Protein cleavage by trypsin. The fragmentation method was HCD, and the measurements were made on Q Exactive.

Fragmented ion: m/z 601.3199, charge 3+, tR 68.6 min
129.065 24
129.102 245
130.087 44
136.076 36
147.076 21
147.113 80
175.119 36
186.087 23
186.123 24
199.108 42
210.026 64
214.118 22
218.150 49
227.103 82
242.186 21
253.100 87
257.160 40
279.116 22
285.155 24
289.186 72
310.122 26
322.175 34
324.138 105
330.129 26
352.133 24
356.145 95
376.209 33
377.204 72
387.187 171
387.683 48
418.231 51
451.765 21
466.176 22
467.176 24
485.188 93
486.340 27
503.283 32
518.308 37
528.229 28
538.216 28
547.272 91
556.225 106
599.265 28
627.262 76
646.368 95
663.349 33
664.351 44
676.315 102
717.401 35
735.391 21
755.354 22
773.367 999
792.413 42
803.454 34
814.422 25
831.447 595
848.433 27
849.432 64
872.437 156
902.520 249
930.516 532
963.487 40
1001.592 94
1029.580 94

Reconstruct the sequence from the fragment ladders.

The neutral mass calculated from the precursor m/z 601.3199 and charge 3+ is 1800.938 Da.

y-ion series, C-terminus onward, starting at 19.018 (water plus a proton):
y1 147.113: +128.095 = K
y2 218.150: +71.037 = A
y3 289.186: +71.036 = A
y4 418.231: +129.045 = E
y5 547.272: +129.041 = E
y6 676.315: +129.043 = E
y7 773.367: +97.052 = P
y8 872.437: +99.070 = V
From the last y ion to the intact peptide (MH+): 929.51 = a stretch that the mass alone does not identify

We read the b series from the N-terminus, starting from a proton (1.007):
b? 518.308: +517.301 = a stretch that the mass alone does not identify
b? 646.368: +128.060 = Q
b? 717.401: +71.033 = A
b? 831.447: +114.046 = a mass that would fit N, or G + G
b? 930.516: +99.069 = V
b? 1029.580: +99.064 = V

So far the sequence reads [517.301]QA[114.046]VVPEEEAAK, with masses in place of the unread parts.

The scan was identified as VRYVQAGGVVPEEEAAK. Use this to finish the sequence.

VRYV weighs 517.301, for the gap of 517.301.
GG weighs 114.043, for the gap of 114.046.
Whole peptide: calculated 1800.937 Da, measured 1800.938.

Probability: 99%
Explained peaks: internal AG 129.065; y1-H2O 129.102; y1-NH3 130.087; Y immonium 136.076; y1 147.113; internal AGG 186.087; internal PE-CO 199.108; internal GGV 214.118; y2 218.150; internal PE 227.103; internal AGGV 285.155; y3 289.186; internal EEA 330.129; internal PEE 356.145; y7 2+ 387.187; y4 418.231; internal PEEE 485.188; b4 518.308; y5 547.272; internal PEEEA 556.225; internal PEEEAA 627.262; b5 646.368; y6 676.315; b6 717.401; y7-H2O 755.354; y7 773.367; a8 803.454; b8-NH3 814.422; b8 831.447; y8 872.437; a9 902.520; b9 930.516; a10 1001.592; b10 1029.580